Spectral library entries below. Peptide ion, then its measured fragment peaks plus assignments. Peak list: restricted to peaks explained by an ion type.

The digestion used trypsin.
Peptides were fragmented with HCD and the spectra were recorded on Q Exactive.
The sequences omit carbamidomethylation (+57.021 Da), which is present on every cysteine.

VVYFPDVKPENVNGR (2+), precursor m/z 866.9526
(120.081 | 6) Imm-F
(136.075 | 45) Imm-Y
(171.149 | 25) a2
(175.119 | 5) y1
(199.144 | 58) b2
(213.086 | 22) PD internal
(228.170 | 6) VK internal
(263.138 | 8) VY internal
(283.143 | 20) YF-28 internal
(311.138 | 7) YF internal
(312.155 | 21) PDV internal
(360.155 | 6) FPD internal
(362.206 | 46) b3
(393.198 | 4) y7(2+)
(440.249 | 10) PDVK internal
(457.247 | 10) y8(2+)
(459.223 | 5) FPDV internal
(506.779 | 9) y9(2+)
(559.294 | 9) y5
(612.819 | 44) y11(2+)
(686.353 | 18) y12(2+)
(767.884 | 9) y13(2+)
(785.388 | 79) y7
(913.483 | 23) y8
(1012.551 | 24) y9
(1127.578 | 11) y10
(1207.607 | 7) y11-17
(1224.631 | 100) y11
(1371.699 | 11) y12
(1534.761 | 9) y13
Probability: 0.99